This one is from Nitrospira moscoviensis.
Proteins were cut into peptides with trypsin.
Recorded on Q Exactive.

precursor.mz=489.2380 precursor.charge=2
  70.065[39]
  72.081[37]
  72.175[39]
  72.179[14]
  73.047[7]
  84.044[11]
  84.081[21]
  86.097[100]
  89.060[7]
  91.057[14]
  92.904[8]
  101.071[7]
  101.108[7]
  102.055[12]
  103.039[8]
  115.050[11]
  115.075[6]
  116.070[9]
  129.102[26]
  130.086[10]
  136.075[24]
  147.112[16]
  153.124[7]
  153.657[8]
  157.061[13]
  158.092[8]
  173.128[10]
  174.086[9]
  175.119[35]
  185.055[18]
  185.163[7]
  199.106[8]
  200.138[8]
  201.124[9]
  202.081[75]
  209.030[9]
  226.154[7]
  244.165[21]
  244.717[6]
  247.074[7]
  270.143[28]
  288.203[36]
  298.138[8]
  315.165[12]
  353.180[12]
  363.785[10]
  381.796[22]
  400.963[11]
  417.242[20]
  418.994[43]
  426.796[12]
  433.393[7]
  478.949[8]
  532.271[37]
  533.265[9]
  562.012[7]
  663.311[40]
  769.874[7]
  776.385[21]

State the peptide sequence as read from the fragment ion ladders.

With a charge of 2+, the precursor at m/z 489.2380 amounts to 976.461 Da as a neutral molecule.

y series, reading in from the C-terminus, initial value water plus a proton (19.018):
y1 175.119: +156.101 = R
y2 288.203: +113.084 = L/I
y3 417.242: +129.039 = E
y4 532.271: +115.029 = D
y5 663.311: +131.040 = M
MH+ - last y ion: 314.16 = maybe K + W, or Q + W; order not shown

b series, N-terminal residue first, counted from a proton (1.007):
b2 202.081: +201.074 = maybe N + S; order not shown
b3 315.165: +113.084 = L/I

Result: [201.074]LMDELR, incomplete where a mass is shown. Read L as L or I.

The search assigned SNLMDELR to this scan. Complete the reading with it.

SN accounts for the 201.074 gap (calc. 201.075).
The peptide's calculated mass is 976.465 Da.

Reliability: 99%
What each peak is: 84.044 immonium E-H2O, 86.097 immonium L/I, 102.055 immonium E, 158.092 y1-NH3, 174.086 a2, 175.119 y1, 185.055 b2-NH3, 202.081 b2, 288.203 y2, 298.138 b3-NH3, 315.165 b3, 417.242 y3, 532.271 y4, 663.311 y5